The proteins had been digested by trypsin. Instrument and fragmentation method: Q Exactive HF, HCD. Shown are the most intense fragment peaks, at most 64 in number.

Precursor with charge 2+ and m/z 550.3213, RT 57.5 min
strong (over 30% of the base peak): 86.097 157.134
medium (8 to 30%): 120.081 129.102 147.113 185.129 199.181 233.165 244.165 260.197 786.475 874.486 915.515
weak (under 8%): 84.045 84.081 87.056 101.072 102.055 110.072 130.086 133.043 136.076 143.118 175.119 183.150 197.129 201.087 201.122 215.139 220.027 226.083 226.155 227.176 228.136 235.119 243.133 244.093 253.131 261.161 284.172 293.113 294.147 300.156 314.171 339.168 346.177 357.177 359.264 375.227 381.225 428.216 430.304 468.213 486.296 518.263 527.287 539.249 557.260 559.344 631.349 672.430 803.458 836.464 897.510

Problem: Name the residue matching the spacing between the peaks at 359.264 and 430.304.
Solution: A gap of 71.040 fits alanine (A), residue mass 71.037.

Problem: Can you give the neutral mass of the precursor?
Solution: In daltons, 1098.628, from (m/z − 1.00728) × 2.

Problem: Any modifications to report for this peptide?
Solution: No, none.

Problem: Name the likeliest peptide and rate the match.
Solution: ALENLEAVLK, probability 99%

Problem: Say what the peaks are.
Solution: 86.097 imm. L/I, 157.134 a2, 185.129 b2, 915.515 y8, 147.113 y1, 260.197 y2, 786.475 y7, 129.102 y1-18, 430.304 y4, 559.344 y5, 84.081 imm. K-17, 130.086 y1-17, 243.133 internal LE, 215.139 internal LE-28, 102.055 imm. E, 672.430 y6, 84.045 imm. E-18, 359.264 y3, 314.171 b3, 428.216 b4, 357.177 internal LEN, 897.510 y8-18, 300.156 internal EAV, 228.136 internal NL, 339.168 internal LEN-18, 226.083 internal EN-18, 244.093 internal EN, 201.087 internal EA, 87.056 imm. N

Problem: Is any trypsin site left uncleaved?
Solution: Count: 0.

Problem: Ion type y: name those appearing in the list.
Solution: y1, y2, y3, y4, y5, y6, y7 and y8.

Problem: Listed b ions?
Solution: b2, b3 and b4.